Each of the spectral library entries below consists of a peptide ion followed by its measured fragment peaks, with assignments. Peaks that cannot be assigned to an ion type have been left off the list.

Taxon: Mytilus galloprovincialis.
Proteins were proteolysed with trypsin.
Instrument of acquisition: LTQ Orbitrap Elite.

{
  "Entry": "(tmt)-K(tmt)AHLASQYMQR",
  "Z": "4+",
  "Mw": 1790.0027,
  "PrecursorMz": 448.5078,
  "peaks": [[101.070, 13, "immonium Q"], [104.053, 8, "immonium M"], [110.071, 79, "immonium H"], [136.076, 55, "immonium Y"], [158.092, 8, "y1-17"], [175.119, 54, "y1"], [216.098, 19, "int. SQ"], [230.170, 61, "whole tag"], [260.106, 8, "int. MQ"], [286.151, 22, "y2-17"], [303.178, 26, "y2"], [329.736, 6, "b2^2"], [417.192, 10, "y3-17"], [434.218, 71, "y3"], [490.326, 10, "b5^2"], [587.426, 8, "b1"], [597.281, 100, "y4"], [658.462, 16, "b2"], [708.312, 56, "y5-17"], [725.344, 21, "y5"], [767.530, 33, "a3"], [795.342, 7, "y6-17"], [795.522, 60, "b3"], [812.371, 53, "y6"], [866.377, 8, "y7-17"], [883.406, 34, "y7"]]
}
Certainty: 0.99